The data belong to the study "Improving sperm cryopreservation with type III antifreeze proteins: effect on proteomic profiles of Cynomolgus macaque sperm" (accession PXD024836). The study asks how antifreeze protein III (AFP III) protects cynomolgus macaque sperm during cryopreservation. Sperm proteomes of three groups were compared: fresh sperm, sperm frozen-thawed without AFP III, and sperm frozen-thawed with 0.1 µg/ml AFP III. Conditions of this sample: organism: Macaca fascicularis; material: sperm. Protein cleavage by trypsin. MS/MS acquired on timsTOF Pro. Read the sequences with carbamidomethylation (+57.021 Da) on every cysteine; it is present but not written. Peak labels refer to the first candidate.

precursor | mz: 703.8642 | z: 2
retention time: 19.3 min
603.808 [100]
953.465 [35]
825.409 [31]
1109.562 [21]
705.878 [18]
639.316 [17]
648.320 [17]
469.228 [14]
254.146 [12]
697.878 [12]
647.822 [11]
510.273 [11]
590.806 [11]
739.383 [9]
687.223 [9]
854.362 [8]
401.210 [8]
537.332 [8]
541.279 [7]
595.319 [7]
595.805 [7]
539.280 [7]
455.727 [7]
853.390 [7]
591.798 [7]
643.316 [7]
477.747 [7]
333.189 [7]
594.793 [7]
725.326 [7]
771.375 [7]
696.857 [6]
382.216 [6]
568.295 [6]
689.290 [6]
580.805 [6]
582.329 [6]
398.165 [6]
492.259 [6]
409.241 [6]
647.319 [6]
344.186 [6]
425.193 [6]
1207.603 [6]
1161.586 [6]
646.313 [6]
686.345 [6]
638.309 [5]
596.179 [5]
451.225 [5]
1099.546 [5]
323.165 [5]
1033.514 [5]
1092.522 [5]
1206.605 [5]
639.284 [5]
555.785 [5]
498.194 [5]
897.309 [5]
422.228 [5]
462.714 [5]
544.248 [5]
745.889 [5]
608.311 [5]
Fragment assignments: 510.273 y4+, 639.316 y5+ +E, 825.409 y7+ +SV, 953.465 y8+ +Q, 1109.562 y10+ +GV, 1206.605 y11+ +P, 603.808 y11++, 647.319 y12++ +S, 582.329 b6+, 492.259 y4-H2O+, 1092.522 y10-NH3+, 594.793 y11-H2O++, 638.309 y12-H2O++, 608.311 b12-NH3++, 254.146 int PGV, 1207.603 y11+ isotope
Leading candidate: ISPGVQSVEPTHR
Conf.: 99%
Bonds covered: 7 of 12; Specificity: one end was not made by the enzyme